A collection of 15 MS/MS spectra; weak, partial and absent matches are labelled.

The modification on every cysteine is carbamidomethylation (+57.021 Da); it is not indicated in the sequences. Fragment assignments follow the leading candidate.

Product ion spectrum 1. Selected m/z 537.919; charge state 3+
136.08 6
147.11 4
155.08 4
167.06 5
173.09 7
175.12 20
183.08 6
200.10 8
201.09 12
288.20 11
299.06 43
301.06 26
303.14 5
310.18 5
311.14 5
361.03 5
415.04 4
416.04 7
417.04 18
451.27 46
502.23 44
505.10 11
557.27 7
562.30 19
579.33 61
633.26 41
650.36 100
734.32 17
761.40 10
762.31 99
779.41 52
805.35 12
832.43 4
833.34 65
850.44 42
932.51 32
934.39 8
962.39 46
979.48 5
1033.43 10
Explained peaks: 650.36 (y5), 762.31 (b6), 833.34 (b7), 579.33 (y4), 779.41 (y6), 962.39 (b8), 451.27 (y3), 502.23 (b4), 850.44 (y7), 633.26 (b5), 175.12 (y1), 562.30 (y4-NH3), 734.32 (a6), 805.35 (a7), 201.09 (int. EA), 288.20 (y2), 1033.43 (b9), 761.40 (y6-H2O), 934.39 (a8), 200.10 (int. AQ), 173.09 (int. EA-CO), 136.08 (immonium Y), 183.08 (int. EA-H2O), 979.48 (y8), 832.43 (y7-H2O)
Putative IDs:
1. TREDMEAEAQYLR (0.99)
Elemental formula: C66H106N20O25S
Explained intensity: 81%
From protein: Nitrilase and fragile histidine triad fusion protein NitFhit (LOC113502432, A0A7E5WHF4)
Residues: 469-481
Observed mass: 1610.735 Da
Order not fixed by the main ion series: T1-D4

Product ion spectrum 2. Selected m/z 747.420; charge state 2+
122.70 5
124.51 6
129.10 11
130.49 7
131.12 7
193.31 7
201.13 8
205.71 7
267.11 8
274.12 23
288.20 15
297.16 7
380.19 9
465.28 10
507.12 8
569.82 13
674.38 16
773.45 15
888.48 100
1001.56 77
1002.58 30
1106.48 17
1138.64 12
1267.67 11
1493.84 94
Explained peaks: 888.48 (y8), 1493.84 (precursor), 1001.56 (y9), 674.38 (y6), 288.20 (y2), 773.45 (y7), 569.82 (y10 2+), 1267.67 (y11), 380.19 (int. LEH), 267.11 (int. EH)
Putative IDs:
1. LLEHLDVAVSEIR (0.99)
Elemental formula: C66H112N18O21
Explained intensity: 68%
Observed mass: 1492.825 Da
Order not fixed by the main ion series: A8-E11, I12-R13

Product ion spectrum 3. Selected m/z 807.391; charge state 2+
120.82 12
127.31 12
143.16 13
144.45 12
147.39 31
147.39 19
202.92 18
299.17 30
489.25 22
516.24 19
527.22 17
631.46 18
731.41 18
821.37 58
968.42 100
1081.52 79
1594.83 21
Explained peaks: 968.42 (y7), 1081.52 (y8), 821.37 (y6), 299.17 (b3), 516.24 (b5-NH3)
Putative IDs:
1. ALNAYLFTQQCER (0.90)
Elemental formula: C70H108N20O22S
Explained intensity: 57%
From protein: Uncharacterized protein LOC113505527 isoform X1 (LOC113505527, A0A7E5WTF1)
Residues: 133-145
Observed mass: 1612.767 Da
Order not fixed by the main ion series: A1-N3, A4-Y5, T8-R13

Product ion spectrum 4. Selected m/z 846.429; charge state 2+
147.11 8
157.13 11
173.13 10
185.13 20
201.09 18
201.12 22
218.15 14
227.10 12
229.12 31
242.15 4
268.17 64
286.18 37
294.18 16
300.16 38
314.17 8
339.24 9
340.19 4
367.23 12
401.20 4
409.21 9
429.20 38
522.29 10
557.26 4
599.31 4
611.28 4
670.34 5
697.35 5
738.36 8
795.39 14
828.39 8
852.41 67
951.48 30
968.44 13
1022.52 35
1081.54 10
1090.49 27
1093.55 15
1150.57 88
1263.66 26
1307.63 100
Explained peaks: 1150.57 (y12), 852.41 (y8), 300.16 (b3), 429.20 (b4), 1022.52 (y10), 229.12 (b2), 951.48 (y9), 1263.66 (y13), 201.12 (a2), 185.13 (int. LA), 201.09 (int. AE), 294.18 (y2), 1093.55 (y11), 795.39 (y7), 157.13 (int. LA-CO), 522.29 (y4), 409.21 (y3), 147.11 (y1), 738.36 (y6), 314.17 (int. LAE), 670.34 (b7), 242.15 (int. IGA), 401.20 (a4), 599.31 (b6)
Putative IDs:
1. DLAEIGAAVGGSELDFK (0.99)
Elemental formula: C74H118N18O27
Explained intensity: 61%
Observed mass: 1690.843 Da
Order not fixed by the main ion series: D1-L2, S12-E13

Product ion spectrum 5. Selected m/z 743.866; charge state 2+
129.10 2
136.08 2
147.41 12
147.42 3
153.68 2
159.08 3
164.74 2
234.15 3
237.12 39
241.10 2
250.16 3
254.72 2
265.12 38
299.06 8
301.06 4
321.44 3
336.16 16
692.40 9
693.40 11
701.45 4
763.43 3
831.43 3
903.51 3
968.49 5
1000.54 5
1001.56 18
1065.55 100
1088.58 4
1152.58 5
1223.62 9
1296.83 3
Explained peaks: 237.12 (a2), 265.12 (b2), 336.16 (b3), 692.40 (y6), 1000.54 (y10-CH4SO), 234.15 (y2), 763.43 (y7), 136.08 (immonium Y), 129.10 (y1-H2O)
Putative IDs:
1. TYASPGM[+15.9949]APTLFSK (0.90)
Elemental formula: C67H103N15O21S
Explained intensity: 36%
From protein: U3 small nucleolar RNA-associated protein 25 homolog (LOC113504781, A0A7E5WQJ0)
Residues: 219-232
Observed mass: 1485.717 Da
Order not fixed by the main ion series: T1-Y2, S4-M7, P9-F12, S13-K14

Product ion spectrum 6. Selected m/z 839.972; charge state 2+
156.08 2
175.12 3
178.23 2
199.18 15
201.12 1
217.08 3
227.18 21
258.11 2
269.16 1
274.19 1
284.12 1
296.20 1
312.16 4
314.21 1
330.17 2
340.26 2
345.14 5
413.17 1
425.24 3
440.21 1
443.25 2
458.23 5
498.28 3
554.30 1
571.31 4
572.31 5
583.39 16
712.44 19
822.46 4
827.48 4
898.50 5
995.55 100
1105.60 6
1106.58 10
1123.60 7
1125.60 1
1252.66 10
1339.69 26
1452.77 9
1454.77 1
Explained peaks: 995.55 (y9), 1339.69 (y12), 227.18 (b2), 712.44 (y6), 583.39 (y5), 199.18 (a2), 1252.66 (y11), 1106.58 (y10-NH3), 1452.77 (y13), 1123.60 (y10), 1105.60 (y10-H2O), 458.23 (int. LSEQ), 345.14 (int. SEQ), 898.50 (y8), 312.16 (int. LSE-H2O), 175.12 (y1), 217.08 (int. SE), 498.28 (y9 2+), 330.17 (int. LSE), 443.25 (int. LLSE), 258.11 (int. EQ), 340.26 (b3), 201.12 (int. LS), 284.12 (int. PAD), 274.19 (y2), 296.20 (int. LLS-H2O), 314.21 (int. LLS)
Putative IDs:
1. ILLSEQPADEPLVVR (0.99)
Elemental formula: C75H127N19O24
Explained intensity: 90%
From protein: Evolutionarily conserved signaling intermediate in Toll pathway, mitochondrial (LOC113491936, A0A7E5V9I9)
Residues: 227-241
Observed mass: 1677.929 Da
Order not fixed by the main ion series: A8-D9, P11-V13

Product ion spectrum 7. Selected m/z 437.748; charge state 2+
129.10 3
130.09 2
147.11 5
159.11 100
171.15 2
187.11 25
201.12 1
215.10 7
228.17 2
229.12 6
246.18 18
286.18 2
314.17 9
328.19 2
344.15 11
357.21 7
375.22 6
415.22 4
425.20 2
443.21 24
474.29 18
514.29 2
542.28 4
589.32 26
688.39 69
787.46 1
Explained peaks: 159.11 (a2), 688.39 (y6), 589.32 (y5), 187.11 (b2), 443.21 (int. VDVE), 246.18 (y2), 474.29 (y4), 344.15 (int. DVE), 314.17 (int. VVD), 215.10 (int. VD), 357.21 (y3-H2O), 375.22 (y3), 229.12 (int. VE), 147.11 (y1), 129.10 (y1-H2O), 328.19 (int. VEV), 286.18 (b3), 130.09 (y1-NH3), 228.17 (y2-H2O), 787.46 (y7), 201.12 (int. VE-CO)
Putative IDs:
1. SVVDVEVK (0.99)
Elemental formula: C38H67N9O14
Explained intensity: 96%
From protein: Bifunctional glutamate/proline--tRNA ligase (LOC113498448, A0A7E5W0U1)
Residues: 1054-1061
Observed mass: 873.481 Da
Order not fixed by the main ion series: none

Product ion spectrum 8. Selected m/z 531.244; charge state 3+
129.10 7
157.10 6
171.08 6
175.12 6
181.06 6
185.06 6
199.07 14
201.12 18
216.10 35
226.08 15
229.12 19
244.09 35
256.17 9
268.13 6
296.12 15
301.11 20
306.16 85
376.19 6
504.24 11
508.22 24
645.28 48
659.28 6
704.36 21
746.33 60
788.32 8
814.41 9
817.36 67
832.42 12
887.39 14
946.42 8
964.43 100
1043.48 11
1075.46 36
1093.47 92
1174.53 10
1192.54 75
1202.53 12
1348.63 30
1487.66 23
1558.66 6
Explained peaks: 964.43 (y8), 1093.47 (y9), 306.16 (y2), 1192.54 (y10), 817.36 (y7), 746.33 (y6), 645.28 (y5), 1075.46 (y9-H2O), 244.09 (b2), 216.10 (a2), 1348.63 (y12), 508.22 (y4), 301.11 (b3), 229.12 (int. VE), 201.12 (int. VE-CO), 226.08 (b2-H2O), 1174.53 (y10-H2O), 256.17 (int. GVV), 946.42 (y8-H2O), 129.10 (int. GV-CO), 175.12 (y1), 376.19 (int. VEF), 157.10 (int. GV)
Putative IDs:
1. NEGVVEFATHSDMR (0.99)
Elemental formula: C66H102N20O24S
Explained intensity: 81%
Observed mass: 1590.710 Da
Order not fixed by the main ion series: N1-E2, S11-D12

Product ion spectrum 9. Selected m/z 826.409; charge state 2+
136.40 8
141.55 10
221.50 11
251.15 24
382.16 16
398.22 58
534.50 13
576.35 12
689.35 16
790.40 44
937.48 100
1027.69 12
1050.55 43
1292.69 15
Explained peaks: 937.48 (y8), 790.40 (y7), 1050.55 (y9), 689.35 (y6), 1292.69 (y11)
Putative IDs:
1. ACQELLFTSIQEGR (0.90)
Elemental formula: C70H114N20O24S
Explained intensity: 57%
Observed mass: 1650.803 Da
Order not fixed by the main ion series: A1-Q3, E4-L5, S9-R14

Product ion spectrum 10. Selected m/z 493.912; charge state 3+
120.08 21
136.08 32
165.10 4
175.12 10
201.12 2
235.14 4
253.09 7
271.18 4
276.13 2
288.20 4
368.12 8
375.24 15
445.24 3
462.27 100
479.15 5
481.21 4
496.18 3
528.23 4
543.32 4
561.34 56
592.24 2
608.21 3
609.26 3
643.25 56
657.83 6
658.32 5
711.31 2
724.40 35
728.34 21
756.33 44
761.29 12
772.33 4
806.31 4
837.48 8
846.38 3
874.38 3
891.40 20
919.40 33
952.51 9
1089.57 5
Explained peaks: 462.27 (y4), 561.34 (y5), 643.25 (b5), 756.33 (b6), 724.40 (y6), 919.40 (b7), 136.08 (immonium Y), 120.08 (immonium F), 728.34 (a6), 891.40 (a7), 375.24 (y3), 175.12 (y1), 952.51 (y8), 368.12 (int. DHD), 837.48 (y7), 253.09 (int. DH), 657.83 (y11-H2O 2+), 1089.57 (y9), 658.32 (y11-NH3 2+), 481.21 (int. DHDI), 528.23 (b4), 543.32 (y5-H2O), 288.20 (y2), 271.18 (y2-NH3), 445.24 (y4-NH3), 496.18 (int. QDHD), 201.12 (int. SI), 276.13 (b2)
Putative IDs:
1. FQDHDIYVSSIR (0.99)
Elemental formula: C66H98N18O21
Explained intensity: 92%
From protein: Nuclear RNA export factor 1 (LOC113495664, A0A7E5VQ76)
Residues: 307-318
Observed mass: 1478.714 Da
Order not fixed by the main ion series: F1-Q2

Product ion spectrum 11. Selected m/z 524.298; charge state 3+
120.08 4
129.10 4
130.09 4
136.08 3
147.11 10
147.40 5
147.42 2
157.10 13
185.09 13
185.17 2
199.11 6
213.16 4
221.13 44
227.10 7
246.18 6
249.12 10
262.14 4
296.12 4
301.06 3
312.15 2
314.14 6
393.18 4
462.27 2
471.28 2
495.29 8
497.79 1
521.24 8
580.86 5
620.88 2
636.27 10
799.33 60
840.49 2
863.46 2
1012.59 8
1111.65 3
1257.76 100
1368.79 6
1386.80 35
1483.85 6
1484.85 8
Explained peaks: 1257.76 (y12), 1386.80 (y13), 185.09 (b2), 157.10 (a2), 147.11 (y1), 1484.85 (y14 M+1), 227.10 (int. PE), 1368.79 (y13-H2O), 314.14 (b3), 199.11 (int. PE-CO), 1483.85 (y14), 246.18 (y2), 580.86 (y11 2+), 129.10 (y1-H2O), 130.09 (y1-NH3), 393.18 (b4-H2O), 296.12 (b3-H2O)
Putative IDs:
1. SPEPLTRTTAVTAVK (0.90)
Elemental formula: C68H119N19O23
Explained intensity: 56%
Observed mass: 1569.872 Da
Order not fixed by the main ion series: L5-A13

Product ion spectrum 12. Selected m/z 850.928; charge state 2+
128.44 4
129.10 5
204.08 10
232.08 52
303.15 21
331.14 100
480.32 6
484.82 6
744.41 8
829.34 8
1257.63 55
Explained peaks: 331.14 (b3), 1257.63 (y11), 232.08 (b2), 303.15 (a3), 204.08 (a2), 129.10 (y1-H2O)
Putative IDs:
1. CAVLPFAYANSFVNK (0.60)
Observed mass: 1699.841 Da

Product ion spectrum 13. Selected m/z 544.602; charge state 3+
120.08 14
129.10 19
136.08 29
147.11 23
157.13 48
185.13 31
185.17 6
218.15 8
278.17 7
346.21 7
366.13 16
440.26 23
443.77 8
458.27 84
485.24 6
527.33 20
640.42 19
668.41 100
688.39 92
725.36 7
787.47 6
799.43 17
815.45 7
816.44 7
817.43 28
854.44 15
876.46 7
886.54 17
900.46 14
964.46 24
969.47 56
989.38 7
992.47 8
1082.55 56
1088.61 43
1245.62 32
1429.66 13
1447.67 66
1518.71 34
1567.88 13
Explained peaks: 1447.67 (y12), 1082.55 (y9), 969.47 (y8), 157.13 (a2), 1518.71 (y13), 1245.62 (y10), 185.13 (b2), 136.08 (immonium Y), 147.11 (y1), 129.10 (y1-H2O), 366.13 (int. SDY), 854.44 (y7), 1429.66 (y12-H2O), 218.15 (y2), 346.21 (y3), 485.24 (y8 2+)
Putative IDs:
1. LASDYLDEHEIQAK (0.99)
Elemental formula: C71H110N18O26
Explained intensity: 44%
From protein: U4/U6.U5 tri-snRNP-associated protein 1 (LOC113497625, A0A7E5VXF9)
Residues: 397-410
Observed mass: 1630.784 Da
Order not fixed by the main ion series: S3-D4, E8-I11

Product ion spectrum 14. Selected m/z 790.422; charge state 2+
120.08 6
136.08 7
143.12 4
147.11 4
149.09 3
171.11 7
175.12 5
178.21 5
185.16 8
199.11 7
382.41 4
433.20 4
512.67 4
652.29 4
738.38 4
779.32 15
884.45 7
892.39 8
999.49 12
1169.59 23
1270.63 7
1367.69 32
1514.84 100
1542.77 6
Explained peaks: 1367.69 (y13), 1169.59 (y11), 999.49 (y9), 185.16 (a2), 1270.63 (y12), 884.45 (y8), 120.08 (immonium F), 147.11 (y1)
Putative IDs:
1. LVPTGLDFGTEGFVK (0.90)
Elemental formula: C74H114N16O22
Explained intensity: 35%
Observed mass: 1578.829 Da
Order not fixed by the main ion series: L1-V2, G5-L6, F8-V14

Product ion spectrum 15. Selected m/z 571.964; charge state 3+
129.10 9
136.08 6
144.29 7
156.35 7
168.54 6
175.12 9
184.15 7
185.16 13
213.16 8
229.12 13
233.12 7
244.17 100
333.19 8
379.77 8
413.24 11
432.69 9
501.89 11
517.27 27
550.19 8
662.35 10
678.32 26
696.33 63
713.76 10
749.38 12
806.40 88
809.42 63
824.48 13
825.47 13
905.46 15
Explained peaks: 806.40 (y8), 809.42 (b8), 696.33 (b7), 678.32 (b7-H2O), 905.46 (y9), 185.16 (int. VL-CO), 749.38 (y7), 662.35 (y6), 175.12 (y1), 333.19 (y3), 213.16 (int. VL)
Putative IDs:
1. IHSDGSVLVGSSELTGR (0.90)
Elemental formula: C71H120N22O27
Explained intensity: 54%
Observed mass: 1712.870 Da
Order not fixed by the main ion series: I1-V7, S12-L14, T15-G16

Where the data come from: The study's record names Spodoptera frugiperda and Trichoplusia ni. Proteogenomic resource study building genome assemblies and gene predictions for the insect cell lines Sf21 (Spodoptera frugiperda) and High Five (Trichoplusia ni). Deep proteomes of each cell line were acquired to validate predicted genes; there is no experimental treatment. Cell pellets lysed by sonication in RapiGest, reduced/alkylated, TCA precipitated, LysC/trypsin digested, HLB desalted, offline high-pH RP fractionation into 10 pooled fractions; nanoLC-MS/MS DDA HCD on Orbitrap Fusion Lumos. Cleaved with trypsin. Charge deconvolution was applied to those fragments whose charge was readable.